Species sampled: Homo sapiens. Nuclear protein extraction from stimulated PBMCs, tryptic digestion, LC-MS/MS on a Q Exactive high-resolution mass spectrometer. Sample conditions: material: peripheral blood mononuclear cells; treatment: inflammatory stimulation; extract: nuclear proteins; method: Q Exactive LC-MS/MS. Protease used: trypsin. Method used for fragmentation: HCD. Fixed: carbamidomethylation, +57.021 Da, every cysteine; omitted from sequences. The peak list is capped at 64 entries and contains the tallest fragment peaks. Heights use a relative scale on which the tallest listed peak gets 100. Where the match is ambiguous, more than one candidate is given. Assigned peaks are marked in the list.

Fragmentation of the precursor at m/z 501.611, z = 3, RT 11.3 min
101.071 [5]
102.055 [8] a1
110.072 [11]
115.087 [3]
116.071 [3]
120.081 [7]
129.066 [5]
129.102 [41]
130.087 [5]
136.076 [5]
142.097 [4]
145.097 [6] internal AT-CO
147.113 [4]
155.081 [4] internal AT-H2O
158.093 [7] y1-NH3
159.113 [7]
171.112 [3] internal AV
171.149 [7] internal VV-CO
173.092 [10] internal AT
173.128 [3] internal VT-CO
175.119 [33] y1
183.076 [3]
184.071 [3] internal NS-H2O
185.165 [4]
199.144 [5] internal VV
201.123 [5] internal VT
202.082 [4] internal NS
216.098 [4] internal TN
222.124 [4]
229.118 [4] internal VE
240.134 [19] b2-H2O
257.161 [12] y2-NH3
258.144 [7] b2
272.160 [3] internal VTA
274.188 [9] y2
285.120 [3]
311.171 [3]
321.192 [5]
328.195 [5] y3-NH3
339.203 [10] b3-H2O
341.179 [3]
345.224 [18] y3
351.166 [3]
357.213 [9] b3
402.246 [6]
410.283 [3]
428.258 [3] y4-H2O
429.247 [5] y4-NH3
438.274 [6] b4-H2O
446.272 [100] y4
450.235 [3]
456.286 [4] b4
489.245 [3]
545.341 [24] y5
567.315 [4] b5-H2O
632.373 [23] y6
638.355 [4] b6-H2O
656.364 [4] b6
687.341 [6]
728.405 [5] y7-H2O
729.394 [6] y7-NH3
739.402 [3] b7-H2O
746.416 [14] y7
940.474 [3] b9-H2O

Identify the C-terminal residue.
Arginine (R)

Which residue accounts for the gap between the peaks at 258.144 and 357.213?
Difference 99.069, in line with valine (V) (residue mass 99.068).

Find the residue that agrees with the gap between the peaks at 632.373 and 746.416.
The spacing of 114.043 matches asparagine (N), whose residue mass is 114.043.

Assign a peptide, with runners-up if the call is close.
EKVVEATNSVTAVR (0.99)

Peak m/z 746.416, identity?
m/z 746.416 is due to y7, that is, the last 7 residues (NSVTAVR), charge 1+.

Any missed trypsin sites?
Cleavage did not occur after K2; the total is 1.